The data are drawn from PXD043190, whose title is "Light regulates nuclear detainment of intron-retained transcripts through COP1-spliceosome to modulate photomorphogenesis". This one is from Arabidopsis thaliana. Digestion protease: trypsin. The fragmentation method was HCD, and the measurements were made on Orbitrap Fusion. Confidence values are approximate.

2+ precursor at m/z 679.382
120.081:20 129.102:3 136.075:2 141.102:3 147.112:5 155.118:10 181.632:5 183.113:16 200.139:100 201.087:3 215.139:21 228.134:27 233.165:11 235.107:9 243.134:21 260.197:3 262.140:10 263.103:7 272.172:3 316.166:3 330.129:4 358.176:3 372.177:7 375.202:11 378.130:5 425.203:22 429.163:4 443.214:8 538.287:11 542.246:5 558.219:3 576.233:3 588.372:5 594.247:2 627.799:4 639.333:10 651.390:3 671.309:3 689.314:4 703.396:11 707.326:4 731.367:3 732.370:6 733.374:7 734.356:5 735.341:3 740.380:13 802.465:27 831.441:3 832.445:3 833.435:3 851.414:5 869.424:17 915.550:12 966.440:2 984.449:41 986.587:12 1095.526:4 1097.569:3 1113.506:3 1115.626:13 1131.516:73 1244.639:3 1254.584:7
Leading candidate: LEEAIVDNTLLK (almost certain)
Molecular formula: C60H104N14O21
Intensity explained: 27%
Bonds covered: 8 of 11
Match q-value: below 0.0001
Measured neutral mass: 1356.749 Da
Peak assignments: y(7) 802.465, b(4)-H2O 425.203, b(2) 243.134, a(2) 215.139, y(10) 1115.626, y(8) 915.550, y(9) 986.587, y(6) 703.396, b(5)-H2O 538.287, b(4) 443.214, b(3) 372.177, y(1) 147.112, y(5) 588.372, internal EEA 330.129, y(1)-H2O 129.102, y(2) 260.197
Looks chimeric with: NLFDETTLYDK (2+, m/z 679.83): b(2) 228.134, y(2) 262.140, b(3) 375.202, y(5) 639.333, y(6) 740.380, y(7) 869.424, y(8) 984.449, y(9) 1131.516